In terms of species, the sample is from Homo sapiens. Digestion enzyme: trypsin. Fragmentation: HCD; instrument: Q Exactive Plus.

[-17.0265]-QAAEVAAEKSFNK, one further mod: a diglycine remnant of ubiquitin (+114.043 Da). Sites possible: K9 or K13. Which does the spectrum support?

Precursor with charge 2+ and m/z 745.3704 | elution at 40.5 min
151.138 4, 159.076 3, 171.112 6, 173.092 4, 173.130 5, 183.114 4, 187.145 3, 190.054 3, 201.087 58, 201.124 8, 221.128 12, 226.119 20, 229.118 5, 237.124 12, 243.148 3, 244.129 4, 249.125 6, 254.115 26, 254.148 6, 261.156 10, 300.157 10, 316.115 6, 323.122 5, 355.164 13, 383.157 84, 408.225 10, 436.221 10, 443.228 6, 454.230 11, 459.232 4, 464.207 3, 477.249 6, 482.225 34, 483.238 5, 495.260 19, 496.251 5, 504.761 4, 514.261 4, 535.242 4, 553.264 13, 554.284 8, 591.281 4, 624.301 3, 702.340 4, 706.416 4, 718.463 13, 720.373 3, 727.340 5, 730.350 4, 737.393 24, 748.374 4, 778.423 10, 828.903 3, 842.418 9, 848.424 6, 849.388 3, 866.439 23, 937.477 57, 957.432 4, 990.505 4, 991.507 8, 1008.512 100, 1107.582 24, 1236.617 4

The site is K9: [-17.0265]-QAAEVAAEK[+114.0429]SFNK. The fragment evidence, y3 at 408.225 and y4 at 495.260, agrees with K9 but not with K13.

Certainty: high, 99%
Labelled peaks: y2 = 261.156, y3 = 408.225, y4 = 495.260, y5 = 737.393, y6 = 866.439, y7 = 937.477, y8 = 1008.512, y8^2 = 504.761, y9 = 1107.582, y10 = 1236.617, b3 = 254.115, b4 = 383.157, b5 = 482.225, b6 = 553.264, b7 = 624.301, y2-H2O = 243.148, y2-NH3 = 244.129, y4-H2O = 477.249, y5-NH3 = 720.373, y6-H2O = 848.424, y8-H2O = 990.505, y8-NH3^2 = 496.251, a3 = 226.119, a4 = 355.164, a5 = 454.230, internal VA = 171.112, internal AE-CO = 173.092, internal AE = 201.087, internal EV-CO = 201.124, internal EV = 229.118, internal AEV = 300.157, internal AEK[+114.0429] = 443.228, internal AAEK[+114.0429] = 514.261